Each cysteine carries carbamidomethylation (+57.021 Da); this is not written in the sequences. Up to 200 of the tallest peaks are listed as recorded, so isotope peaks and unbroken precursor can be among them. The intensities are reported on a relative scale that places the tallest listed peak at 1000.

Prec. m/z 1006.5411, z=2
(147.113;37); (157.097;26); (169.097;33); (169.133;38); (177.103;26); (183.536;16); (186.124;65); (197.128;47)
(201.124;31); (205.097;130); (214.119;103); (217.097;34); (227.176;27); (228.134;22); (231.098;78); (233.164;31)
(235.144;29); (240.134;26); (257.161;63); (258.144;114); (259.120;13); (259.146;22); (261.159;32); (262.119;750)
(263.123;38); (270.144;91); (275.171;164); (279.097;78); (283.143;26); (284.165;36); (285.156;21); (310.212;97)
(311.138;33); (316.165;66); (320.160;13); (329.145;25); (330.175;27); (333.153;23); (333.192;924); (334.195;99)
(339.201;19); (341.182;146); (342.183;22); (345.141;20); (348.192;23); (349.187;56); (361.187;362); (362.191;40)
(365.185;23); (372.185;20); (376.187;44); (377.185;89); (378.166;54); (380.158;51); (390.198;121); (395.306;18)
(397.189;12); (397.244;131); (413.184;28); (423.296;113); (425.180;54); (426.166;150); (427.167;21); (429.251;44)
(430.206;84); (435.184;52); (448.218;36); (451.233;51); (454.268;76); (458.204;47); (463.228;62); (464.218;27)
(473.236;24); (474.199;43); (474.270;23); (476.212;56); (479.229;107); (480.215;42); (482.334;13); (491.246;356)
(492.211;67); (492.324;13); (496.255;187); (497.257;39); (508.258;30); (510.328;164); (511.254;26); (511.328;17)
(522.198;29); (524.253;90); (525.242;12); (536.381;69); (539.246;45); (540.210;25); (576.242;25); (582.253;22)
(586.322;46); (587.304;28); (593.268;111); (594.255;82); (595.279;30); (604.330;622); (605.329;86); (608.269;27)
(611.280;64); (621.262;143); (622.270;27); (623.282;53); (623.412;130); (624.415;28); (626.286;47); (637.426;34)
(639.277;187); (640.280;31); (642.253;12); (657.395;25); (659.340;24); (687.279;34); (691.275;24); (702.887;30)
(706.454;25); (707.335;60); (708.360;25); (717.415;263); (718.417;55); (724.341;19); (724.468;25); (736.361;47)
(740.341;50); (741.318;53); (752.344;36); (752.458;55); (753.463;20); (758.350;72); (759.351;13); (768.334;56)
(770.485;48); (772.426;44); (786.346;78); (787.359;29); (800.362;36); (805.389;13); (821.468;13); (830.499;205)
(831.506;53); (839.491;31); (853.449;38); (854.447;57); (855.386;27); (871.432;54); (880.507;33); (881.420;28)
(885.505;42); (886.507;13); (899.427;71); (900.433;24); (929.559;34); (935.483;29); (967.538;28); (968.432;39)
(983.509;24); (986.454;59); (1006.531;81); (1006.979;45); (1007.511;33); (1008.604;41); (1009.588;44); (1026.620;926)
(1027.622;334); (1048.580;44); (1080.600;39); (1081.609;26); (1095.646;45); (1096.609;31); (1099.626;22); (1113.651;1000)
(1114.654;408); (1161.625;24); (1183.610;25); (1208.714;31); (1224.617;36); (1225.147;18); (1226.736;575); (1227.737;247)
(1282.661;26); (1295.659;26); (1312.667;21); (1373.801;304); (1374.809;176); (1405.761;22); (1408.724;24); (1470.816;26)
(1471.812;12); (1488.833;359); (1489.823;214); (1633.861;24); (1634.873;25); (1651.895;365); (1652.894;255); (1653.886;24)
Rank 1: FGGVYDFLSPVLILTDQK
Probability: 99%
Mods: none; Precursor mass error: +0.5 ppm; Matched intensity: 72%; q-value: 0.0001; From protein: Cytochrome P450 (PSYICH_LOCUS12039, A0A9P0CZS2); Location: 73-90; Species: Psylliodes chrysocephalus; Order taken from the database: F1-G2
Identified fragments:
147.113 y1
157.097 int GV
169.133 int PV-CO
177.103 a2
197.128 int PV
201.124 int LS
205.097 b2
214.119 int GGV
227.176 int LI
233.164 int FL-CO
257.161 y2-H2O
258.144 y2-NH3
259.146 y2-NH3 isotope
261.159 int FL
262.119 b3
263.123 b3 isotope
275.171 y2
279.097 int YD
310.212 int PVL
320.160 int GVY
333.192 a4
334.195 a4 isotope
345.141 int TDQ
348.192 int FLS
361.187 b4
362.191 b4 isotope
372.185 y3-H2O
376.187 int DFL
378.166 int VYD
390.198 y3
397.244 int LSPV
423.296 int PVLI
426.166 int YDF
427.167 int YDF isotope
435.184 int GVYD
473.236 y4-H2O
491.246 y4
496.255 a5
497.257 a5 isotope
524.253 b5
536.381 int PVLIL
539.246 int YDFL
586.322 y5-H2O
587.304 y5-NH3
604.330 y5
605.329 y5 isotope
611.280 a6
621.262 b6-H2O
622.270 b6-H2O isotope
637.426 int PVLILT
639.277 b6
640.280 b6 isotope
717.415 y6
718.417 y6 isotope
758.350 a7
759.351 a7 isotope
768.334 b7-H2O
786.346 b7
830.499 y7
831.506 y7 isotope
871.432 a8
881.420 b8-H2O
899.427 b8
900.433 b8 isotope
929.559 y8
986.454 b9
1008.604 y9-H2O
1009.588 y9-NH3
1026.620 y9
1027.622 y9 isotope
1095.646 y10-H2O
1113.651 y10
1114.654 y10 isotope
1226.736 y11
1227.737 y11 isotope
1295.659 b12
1373.801 y12
1374.809 y12 isotope
1470.816 y13-H2O
1471.812 y13-H2O isotope
1488.833 y13
1651.895 y14
1652.894 y14 isotope
1653.886 y14 2nd isotope

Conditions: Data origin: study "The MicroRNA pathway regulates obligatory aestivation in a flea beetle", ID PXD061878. Sample source (organism): Psylliodes chrysocephalus. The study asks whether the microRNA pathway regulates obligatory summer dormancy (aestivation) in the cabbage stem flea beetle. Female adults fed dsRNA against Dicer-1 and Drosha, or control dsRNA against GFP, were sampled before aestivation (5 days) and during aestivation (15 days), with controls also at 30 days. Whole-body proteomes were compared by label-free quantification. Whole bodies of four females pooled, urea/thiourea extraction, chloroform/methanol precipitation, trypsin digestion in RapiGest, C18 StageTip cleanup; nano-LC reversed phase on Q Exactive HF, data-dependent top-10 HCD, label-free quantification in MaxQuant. The sample: material: whole body, adult females (pool of 4). Digest: trypsin. Fragmentation method: HCD.